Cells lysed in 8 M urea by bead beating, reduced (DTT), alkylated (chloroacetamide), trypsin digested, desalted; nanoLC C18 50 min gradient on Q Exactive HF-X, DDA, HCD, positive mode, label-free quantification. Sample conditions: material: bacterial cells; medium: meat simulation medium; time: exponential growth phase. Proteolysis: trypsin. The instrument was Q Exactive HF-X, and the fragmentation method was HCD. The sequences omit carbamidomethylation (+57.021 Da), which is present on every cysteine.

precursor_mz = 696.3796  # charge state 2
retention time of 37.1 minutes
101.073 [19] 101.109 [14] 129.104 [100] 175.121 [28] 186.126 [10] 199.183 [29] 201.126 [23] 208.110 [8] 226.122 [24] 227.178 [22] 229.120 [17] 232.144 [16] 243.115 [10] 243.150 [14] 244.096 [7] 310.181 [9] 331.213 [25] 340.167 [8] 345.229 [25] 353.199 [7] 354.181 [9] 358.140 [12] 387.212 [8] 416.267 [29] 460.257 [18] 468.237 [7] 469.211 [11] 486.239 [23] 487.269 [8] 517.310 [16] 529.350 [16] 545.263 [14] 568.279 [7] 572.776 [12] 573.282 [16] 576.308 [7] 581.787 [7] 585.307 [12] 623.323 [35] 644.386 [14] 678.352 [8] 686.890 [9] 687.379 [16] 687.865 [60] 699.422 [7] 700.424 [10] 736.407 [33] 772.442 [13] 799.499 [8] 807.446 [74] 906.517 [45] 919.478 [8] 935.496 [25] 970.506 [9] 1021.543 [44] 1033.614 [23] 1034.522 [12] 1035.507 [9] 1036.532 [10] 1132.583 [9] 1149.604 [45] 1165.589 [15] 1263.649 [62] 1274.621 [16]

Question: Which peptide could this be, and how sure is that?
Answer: {"KNQDVALYEVGR": "very strong"}

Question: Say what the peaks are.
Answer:
101.07 → imm Q
101.11 → a(1)
175.12 → y(1)
226.12 → b(2)-NH3
232.14 → y(2)
243.15 → b(2)
244.10 → int(QD)
331.21 → y(3)
353.20 → b(3)-H2O
354.18 → b(3)-NH3
358.14 → int(NQD)
460.26 → y(4)
469.21 → b(4)-NH3
486.24 → b(4)
568.28 → b(5)-NH3
585.31 → b(5)
623.32 → y(5)
687.87 → precursor-NH3²⁺
736.41 → y(6)
807.45 → y(7)
906.52 → y(8)
1021.54 → y(9)
1132.58 → y(10)-NH3
1149.60 → y(10)
1263.65 → y(11)
Likely also present: VEQDM[Oxidation]QDIAGLR (2+), giving b(2) 229.12, y(3) 345.23, y(4) 416.27, y(5) 529.35, y(6) 644.39, y(7) 772.44, y(8) 919.48